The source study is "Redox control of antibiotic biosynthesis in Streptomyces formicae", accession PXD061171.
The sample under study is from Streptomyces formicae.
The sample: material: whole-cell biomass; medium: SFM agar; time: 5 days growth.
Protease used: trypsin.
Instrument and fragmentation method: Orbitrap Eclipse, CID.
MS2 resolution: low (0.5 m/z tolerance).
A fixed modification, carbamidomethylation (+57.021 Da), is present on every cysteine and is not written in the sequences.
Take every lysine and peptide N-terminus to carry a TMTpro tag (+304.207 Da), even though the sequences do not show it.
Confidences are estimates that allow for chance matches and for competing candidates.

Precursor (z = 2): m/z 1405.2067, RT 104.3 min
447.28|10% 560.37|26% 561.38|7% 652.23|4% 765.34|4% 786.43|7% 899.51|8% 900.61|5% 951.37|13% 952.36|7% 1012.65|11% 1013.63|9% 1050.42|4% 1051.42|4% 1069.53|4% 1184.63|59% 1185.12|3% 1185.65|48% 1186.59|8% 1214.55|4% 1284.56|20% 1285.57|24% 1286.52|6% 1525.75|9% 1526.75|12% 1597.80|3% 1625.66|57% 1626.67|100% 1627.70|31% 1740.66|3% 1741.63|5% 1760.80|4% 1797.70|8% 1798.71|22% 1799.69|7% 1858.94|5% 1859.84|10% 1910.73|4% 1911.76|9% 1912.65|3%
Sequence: AALPELLGDPEDAYVWITCDTR (confidence 0.99)
Mods: only the fixed ones
Molecular formula: C119[13C]7H194N28[15N]2O40S
Matched intensity: 48%
From protein: Putative ABC transporter ATP-binding protein (KY5_7779, A0A291QMP8)
Location: 194-215
Stretches of unproven order: A1-A2, P4-E5, P10-D12, A13-Y14, T18-R22
Assignments:
1184.63	b9
1625.66	y13
560.37	b3
1284.56	y10
951.37	y7
1012.65	b7
447.28	b2
1525.75	b12
1013.63	b7 13C
899.51	b6
1797.70	y15
952.36	y7 13C
786.43	b5
561.38	b3 13C
1858.94	b15
900.61	b6 13C
652.23	y5
1910.73	y16
765.34	y6
1069.53	b8
1050.42	y8
1740.66	y14